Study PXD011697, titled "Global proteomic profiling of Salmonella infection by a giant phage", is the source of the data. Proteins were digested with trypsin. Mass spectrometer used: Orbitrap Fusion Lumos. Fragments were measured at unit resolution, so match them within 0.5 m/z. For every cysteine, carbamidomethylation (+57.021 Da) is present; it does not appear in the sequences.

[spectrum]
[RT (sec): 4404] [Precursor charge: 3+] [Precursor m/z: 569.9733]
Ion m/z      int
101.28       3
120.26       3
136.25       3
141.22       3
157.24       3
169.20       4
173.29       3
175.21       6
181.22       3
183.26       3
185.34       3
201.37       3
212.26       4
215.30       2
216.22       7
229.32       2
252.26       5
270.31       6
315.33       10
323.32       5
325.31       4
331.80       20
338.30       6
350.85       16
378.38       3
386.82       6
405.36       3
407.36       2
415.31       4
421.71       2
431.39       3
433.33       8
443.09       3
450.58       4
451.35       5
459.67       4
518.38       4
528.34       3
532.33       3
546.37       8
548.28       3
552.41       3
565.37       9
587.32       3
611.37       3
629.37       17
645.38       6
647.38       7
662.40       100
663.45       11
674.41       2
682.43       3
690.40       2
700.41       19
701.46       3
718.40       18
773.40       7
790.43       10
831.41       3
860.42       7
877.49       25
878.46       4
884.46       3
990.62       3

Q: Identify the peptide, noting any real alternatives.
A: PATYLTALSQPNLYR
Conf.: secure
Also possible: none found

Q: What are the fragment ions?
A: 141.22 (a2); 169.20 (b2); 175.21 (y1); 270.31 (b3); 331.80 (y5(2+)); 338.30 (y2); 350.85 (b7-H2O(2+)); 415.31 (b4-H2O); 451.35 (y3); 528.34 (b5-H2O); 546.37 (b5); 565.37 (y4); 629.37 (b6-H2O or b12(2+)); 645.38 (y5-NH3); 647.38 (b6); 662.40 (y5); 663.45 (y5 M+1); 700.41 (b7-H2O); 701.46 (b7-H2O M+1); 718.40 (b7); 790.43 (y6); 877.49 (y7); 878.46 (y7 M+1); 990.62 (y8)

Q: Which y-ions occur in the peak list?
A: y1, y2, y3, y4, y5, y6, y7 and y8.

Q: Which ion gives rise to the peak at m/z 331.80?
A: The ion y5(2+) accounts for m/z 331.80: the last 5 residues (PNLYR), charge 2+.

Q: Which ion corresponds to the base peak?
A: For m/z 662.40, the assignment is y5: the last 5 residues (PNLYR), charge 1+.

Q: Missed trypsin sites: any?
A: None present.